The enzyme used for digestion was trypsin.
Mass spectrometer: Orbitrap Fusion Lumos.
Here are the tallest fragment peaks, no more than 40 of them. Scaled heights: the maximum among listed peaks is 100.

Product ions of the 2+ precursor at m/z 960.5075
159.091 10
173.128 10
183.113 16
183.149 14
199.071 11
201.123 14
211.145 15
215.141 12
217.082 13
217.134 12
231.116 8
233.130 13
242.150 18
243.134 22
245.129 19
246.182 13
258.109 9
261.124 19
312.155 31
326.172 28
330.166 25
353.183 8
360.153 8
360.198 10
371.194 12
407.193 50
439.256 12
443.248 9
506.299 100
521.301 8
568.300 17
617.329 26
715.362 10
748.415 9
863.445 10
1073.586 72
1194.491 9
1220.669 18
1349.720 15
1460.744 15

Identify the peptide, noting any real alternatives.
1. LSELQEFPIDLEPYVK (0.99)

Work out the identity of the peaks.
{"y4": 506.299, "y9": 1073.586, "b3-H2O": 312.155, "int(PID)": 326.172, "y5-H2O": 617.329, "b3": 330.166, "int(EL)": 243.134, "int(PY)": 261.124, "int(FP)": 245.129, "int(LQ)": 242.150, "y10": 1220.669, "int(PIDLE)": 568.300, "b2-H2O": 183.113, "y11": 1349.720, "y12-NH3": 1460.744, "int(PI)": 211.145, "b2": 201.123, "int(PI-CO)": 183.149, "y2": 246.182, "int(SE)": 217.082, "int(PY-CO)": 233.130, "int(PIDL)": 439.256, "int(FP-CO)": 217.134, "int(ELQ)": 371.194, "int(EL-CO)": 215.141, "int(SE-H2O)": 199.071, "a2": 173.128, "y7": 863.445, "int(QE)": 258.109, "b4": 443.248, "y6": 748.415, "int(ELQ-H2O)": 353.183}

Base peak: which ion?
Peak m/z 506.299 -> y4: the last 4 residues (PYVK), charge 1+.

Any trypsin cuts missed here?
The peptide contains none.

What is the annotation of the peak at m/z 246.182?
m/z 246.182 is assigned as y2, that is, the last 2 residues (VK), charge 1+.

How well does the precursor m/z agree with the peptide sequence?
A theoretical m/z of 960.5037 puts the error at +4.0 ppm.